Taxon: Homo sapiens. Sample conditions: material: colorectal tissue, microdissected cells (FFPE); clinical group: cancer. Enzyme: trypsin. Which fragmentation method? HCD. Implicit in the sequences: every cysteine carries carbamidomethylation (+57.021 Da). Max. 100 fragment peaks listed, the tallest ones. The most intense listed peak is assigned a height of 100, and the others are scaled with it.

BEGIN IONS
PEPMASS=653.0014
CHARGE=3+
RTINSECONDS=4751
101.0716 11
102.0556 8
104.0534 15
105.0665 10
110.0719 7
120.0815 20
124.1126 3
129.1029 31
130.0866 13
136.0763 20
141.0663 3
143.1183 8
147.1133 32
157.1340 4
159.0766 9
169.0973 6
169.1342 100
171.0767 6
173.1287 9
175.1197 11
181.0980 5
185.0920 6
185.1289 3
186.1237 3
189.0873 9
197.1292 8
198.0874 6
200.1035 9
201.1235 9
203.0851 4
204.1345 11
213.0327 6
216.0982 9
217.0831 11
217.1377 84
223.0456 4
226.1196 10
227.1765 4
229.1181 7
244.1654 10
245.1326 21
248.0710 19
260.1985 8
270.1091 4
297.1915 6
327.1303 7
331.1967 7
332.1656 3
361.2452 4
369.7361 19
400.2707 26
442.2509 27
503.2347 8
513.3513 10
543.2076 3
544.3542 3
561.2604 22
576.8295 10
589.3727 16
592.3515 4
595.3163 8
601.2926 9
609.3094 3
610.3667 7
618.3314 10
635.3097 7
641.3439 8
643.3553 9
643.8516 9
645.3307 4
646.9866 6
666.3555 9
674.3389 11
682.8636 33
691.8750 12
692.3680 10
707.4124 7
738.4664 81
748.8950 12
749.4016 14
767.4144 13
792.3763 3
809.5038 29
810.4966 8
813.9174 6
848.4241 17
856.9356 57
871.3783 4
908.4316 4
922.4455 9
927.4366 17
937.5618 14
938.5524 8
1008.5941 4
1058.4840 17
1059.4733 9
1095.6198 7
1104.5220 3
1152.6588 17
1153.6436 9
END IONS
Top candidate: LMSENTEGSAQAPQLPRK (very strong)
Molecular formula: C81H137N25O29S; Mass error: +4.5 ppm; Intensity explained: 52%; Bond coverage: 15 of 17; Protein's organism: Homo sapiens; Precursor neutral mass: 1955.982 Da
Peak assignments: 101.0716 -> Imm-Q, 102.0556 -> Imm-E, 104.0534 -> Imm-M, 129.1029 -> y_1-H2O, 130.0866 -> y_1-NH3, 141.0663 -> int(SA-H2O), 147.1133 -> y_1, 159.0766 -> int(SA), 169.0973 -> int(AP), 189.0873 -> int(SE-CO), 198.0874 -> int(NT-H2O), 200.1035 -> int(AQ), 216.0982 -> int(NT), 217.0831 -> int(SE), 217.1377 -> a_2, 226.1196 -> int(PQ), 245.1326 -> b_2, 332.1656 -> b_3, 369.7361 -> y_6²⁺, 400.2707 -> y_3, 513.3513 -> y_4, 576.8295 -> y_11²⁺, 641.3439 -> y_12²⁺, 646.9866 -> precursor-H2O³⁺, 682.8636 -> y_13-H2O²⁺, 691.8750 -> y_13²⁺, 738.4664 -> y_6, 748.8950 -> y_14²⁺, 749.4016 -> y_14²⁺ 13C, 809.5038 -> y_7, 848.4241 -> y_16-NH3²⁺, 856.9356 -> y_16²⁺, 922.4455 -> y_17²⁺, 937.5618 -> y_8, 1008.5941 -> y_9, 1095.6198 -> y_10, 1152.6588 -> y_11